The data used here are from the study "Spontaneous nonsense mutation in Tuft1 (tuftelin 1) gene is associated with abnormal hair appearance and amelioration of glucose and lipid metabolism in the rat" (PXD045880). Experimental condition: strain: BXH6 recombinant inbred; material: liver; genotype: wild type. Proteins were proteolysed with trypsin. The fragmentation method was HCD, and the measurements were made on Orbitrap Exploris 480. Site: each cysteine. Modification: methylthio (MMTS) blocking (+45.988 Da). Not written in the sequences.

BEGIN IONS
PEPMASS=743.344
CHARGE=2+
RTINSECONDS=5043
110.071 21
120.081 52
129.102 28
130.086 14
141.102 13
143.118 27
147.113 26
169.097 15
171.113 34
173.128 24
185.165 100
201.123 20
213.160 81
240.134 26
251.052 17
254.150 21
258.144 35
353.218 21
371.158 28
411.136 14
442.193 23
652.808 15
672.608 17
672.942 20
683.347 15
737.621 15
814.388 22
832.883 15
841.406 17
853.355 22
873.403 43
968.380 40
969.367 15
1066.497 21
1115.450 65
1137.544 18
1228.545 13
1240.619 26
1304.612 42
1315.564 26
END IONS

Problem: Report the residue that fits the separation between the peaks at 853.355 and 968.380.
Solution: The residue mass of aspartate (D) is 115.027, which matches the gap of 115.025.

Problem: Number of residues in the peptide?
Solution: Residue count: 13.

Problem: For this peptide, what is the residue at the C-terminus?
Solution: Lysine, symbol K.

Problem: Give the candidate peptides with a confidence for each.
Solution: VASLFDSNQICDK
Assignment confidence: 0.99

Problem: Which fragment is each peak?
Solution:
147.113 → y1
411.136 → y3
853.355 → y7
968.380 → y8
1115.450 → y9
1228.545 → y10
1315.564 → y11
171.113 → b2
258.144 → b3
129.102 → y1-18
130.086 → y1-17
240.134 → b3-18
353.218 → b4-18
143.118 → a2
120.081 → immonium F

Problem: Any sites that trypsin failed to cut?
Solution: No.

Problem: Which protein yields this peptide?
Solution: RCG25289 (Epm2aip1, A6I3J2), residues 548 to 560.

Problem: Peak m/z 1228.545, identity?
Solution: m/z 1228.545 is identified as y10, representing the last 10 residues (LFDSNQICDK), charge 1+.